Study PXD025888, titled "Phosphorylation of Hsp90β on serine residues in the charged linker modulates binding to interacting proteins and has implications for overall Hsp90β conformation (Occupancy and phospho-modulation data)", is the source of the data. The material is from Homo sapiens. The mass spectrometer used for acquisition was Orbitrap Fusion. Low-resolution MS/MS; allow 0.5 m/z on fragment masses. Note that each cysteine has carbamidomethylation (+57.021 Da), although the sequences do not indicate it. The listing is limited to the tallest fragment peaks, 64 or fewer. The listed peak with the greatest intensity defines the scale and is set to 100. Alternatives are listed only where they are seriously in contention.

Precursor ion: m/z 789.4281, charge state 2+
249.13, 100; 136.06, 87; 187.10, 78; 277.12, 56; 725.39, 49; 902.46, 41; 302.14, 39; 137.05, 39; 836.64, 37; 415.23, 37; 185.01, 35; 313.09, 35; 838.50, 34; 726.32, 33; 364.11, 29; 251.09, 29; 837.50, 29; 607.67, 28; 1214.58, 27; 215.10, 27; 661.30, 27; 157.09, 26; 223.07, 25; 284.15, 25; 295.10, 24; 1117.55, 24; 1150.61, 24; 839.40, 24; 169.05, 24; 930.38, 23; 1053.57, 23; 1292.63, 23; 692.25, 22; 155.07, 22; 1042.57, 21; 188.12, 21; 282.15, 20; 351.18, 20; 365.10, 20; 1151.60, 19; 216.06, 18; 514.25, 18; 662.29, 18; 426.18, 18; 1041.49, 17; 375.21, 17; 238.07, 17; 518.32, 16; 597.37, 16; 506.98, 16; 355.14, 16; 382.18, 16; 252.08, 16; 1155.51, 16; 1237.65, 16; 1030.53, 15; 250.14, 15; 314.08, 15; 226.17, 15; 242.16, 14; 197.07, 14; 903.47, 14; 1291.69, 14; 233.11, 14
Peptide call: LYSPSQIGAFVLM[+15.9949]K[+8.0142] [99%]
Calculated monoisotopic mass: 1576.8415 Da | Matched intensity: 33% | Protein match: Stress-70 protein, mitochondrial (HSPA9, P38646) | Protein positions: 160-173 | Taxon: Homo sapiens | Stretches of unproven order: L1-Y2, I7-A9
Matched peaks: 136.06 [immonium Y], 155.07 [y1], 249.13 [a2], 277.12 [b2], 284.15 [y2-H2O], 302.14 [y2], 364.11 [b3], 415.23 [y3], 514.25 [y4], 661.30 [y5], 902.46 [y8], 903.47 [y8+i], 1030.53 [y9], 1117.55 [y10], 1214.58 [y11]